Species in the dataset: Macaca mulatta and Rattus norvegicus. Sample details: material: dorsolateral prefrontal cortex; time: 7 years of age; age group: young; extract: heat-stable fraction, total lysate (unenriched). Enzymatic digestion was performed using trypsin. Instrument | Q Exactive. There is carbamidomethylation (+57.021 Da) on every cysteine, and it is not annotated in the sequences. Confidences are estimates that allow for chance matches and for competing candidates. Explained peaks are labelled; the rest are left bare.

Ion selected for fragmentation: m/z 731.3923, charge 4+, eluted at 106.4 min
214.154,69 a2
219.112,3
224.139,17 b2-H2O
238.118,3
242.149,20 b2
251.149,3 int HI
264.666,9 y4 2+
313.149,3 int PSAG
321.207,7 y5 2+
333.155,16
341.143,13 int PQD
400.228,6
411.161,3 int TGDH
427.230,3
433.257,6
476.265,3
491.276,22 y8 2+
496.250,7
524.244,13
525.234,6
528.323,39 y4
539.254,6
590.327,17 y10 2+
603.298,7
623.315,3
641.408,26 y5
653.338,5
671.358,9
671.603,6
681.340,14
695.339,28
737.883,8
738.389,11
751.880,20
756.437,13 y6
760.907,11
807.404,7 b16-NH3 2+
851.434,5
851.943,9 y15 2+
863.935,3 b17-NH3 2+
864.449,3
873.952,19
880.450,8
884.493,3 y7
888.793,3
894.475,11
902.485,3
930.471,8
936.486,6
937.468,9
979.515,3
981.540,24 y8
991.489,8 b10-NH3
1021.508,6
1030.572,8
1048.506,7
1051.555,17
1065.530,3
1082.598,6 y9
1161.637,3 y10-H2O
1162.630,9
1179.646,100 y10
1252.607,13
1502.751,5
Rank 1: QLPSAGPDKNLVTGDHIPTPQDLPQRK, probability 90%
Mods: none
Chemical formula: C127H208N38O41
Theoretical neutral mass: 2921.5359 Da
Precursor error: +1.4 ppm
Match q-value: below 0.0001
Neutral mass: 2921.540 Da
Order not fixed by the main ion series: Q1-L2, P3-V12, T13-I17, P24-K27